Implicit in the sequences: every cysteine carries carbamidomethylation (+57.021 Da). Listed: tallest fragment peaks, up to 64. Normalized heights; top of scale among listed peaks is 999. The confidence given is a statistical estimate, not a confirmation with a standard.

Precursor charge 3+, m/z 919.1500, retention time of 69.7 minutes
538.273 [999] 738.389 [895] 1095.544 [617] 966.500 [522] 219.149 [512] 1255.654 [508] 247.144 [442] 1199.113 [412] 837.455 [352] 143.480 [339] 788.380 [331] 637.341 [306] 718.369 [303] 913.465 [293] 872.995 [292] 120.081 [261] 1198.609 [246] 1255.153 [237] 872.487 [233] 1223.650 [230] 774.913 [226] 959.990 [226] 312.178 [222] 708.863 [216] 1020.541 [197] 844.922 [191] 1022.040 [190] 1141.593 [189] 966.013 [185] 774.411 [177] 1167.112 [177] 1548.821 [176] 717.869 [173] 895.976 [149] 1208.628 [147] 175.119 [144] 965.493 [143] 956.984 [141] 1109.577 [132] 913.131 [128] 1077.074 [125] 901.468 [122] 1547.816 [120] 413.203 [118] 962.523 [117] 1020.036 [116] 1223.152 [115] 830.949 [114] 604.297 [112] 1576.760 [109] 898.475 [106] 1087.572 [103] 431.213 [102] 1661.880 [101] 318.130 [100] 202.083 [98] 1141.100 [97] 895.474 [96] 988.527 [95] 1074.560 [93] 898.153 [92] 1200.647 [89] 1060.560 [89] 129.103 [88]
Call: VFLDEIDVRLSM(+15.99)IIEEVTVPEHR (very strong)
Bond coverage: 17 of 22; Protein: Condensin complex subunit capg-1 (capg-1, G5EFJ4); Residues: 131-153; Observed mass: 2754.428 Da; Stretches of unproven order: V1-F2, V8-R9, L10-M12, P20-E21
Fragment annotation: imm F (120.081), y1+ (175.119), a2+ (219.149), b2+ (247.144), y2+ (312.178), y4+ (538.273), b5+ (604.297), y5+ (637.341), b12-H2O++ (708.863), b12++ (717.869), y6+ (738.389), b13++ (774.411), b13++ 13C (774.913), b14++ (830.949), y7+ (837.455), b15++ (895.474), b15++ 13C (895.976), parent-NH3+++ (913.465), b16++ (959.990), y16++ (962.523), y8+ (966.500), y17++ (1020.036), y17++ 13C (1020.541), b9+ (1087.572), y9+ (1095.544), b19++ (1109.577), y19++ (1141.100), y19++ 13C (1141.593), y20++ (1198.609), y20++ 13C (1199.113), y10+ (1208.628), y21-CH4SO++ (1223.152), y21-CH4SO++ 13C (1223.650), y21++ (1255.153), y21++ 13C (1255.654), b13+ (1547.816), b13+ 13C (1548.821)

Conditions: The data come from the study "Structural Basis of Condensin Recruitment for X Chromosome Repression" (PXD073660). Source species: Caenorhabditis elegans. Sample details: treatment: BS3 cross-linking; dose: 0.5 mM BS3; extract: in-gel trypsin digest of cross-linked bands. Protease: trypsin. These spectra were measured on Orbitrap Ascend.